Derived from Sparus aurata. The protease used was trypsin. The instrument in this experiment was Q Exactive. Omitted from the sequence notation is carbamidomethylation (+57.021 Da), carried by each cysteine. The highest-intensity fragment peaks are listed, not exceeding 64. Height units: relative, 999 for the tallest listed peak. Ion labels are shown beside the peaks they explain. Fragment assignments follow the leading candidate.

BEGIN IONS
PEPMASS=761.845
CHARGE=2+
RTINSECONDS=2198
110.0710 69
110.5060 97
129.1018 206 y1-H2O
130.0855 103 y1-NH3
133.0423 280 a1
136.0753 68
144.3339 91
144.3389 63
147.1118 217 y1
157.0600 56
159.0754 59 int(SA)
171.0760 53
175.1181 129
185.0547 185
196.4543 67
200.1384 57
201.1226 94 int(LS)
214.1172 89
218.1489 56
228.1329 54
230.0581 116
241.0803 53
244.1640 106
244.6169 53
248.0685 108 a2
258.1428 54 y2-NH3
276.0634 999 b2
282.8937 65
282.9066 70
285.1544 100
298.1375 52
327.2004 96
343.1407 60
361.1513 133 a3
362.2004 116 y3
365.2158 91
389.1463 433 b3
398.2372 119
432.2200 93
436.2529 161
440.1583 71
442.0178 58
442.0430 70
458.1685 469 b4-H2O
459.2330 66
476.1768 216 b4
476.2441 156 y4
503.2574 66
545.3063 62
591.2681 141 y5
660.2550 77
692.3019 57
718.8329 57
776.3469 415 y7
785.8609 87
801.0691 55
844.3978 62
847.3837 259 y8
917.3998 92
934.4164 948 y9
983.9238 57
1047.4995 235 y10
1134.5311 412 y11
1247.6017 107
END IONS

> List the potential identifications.
CDLSISAGQDNSQK (0.99)

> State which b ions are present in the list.
b2, b3 and b4.

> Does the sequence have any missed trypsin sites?
Missed cleavages: none.

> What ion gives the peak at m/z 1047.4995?
Ion: y10. m/z: 1047.4995. Corresponds to the last 10 residues (ISAGQDNSQK), charge 1+.

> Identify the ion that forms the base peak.
That peak, m/z 276.0634, is b2: the first 2 residues (CD), charge 1+.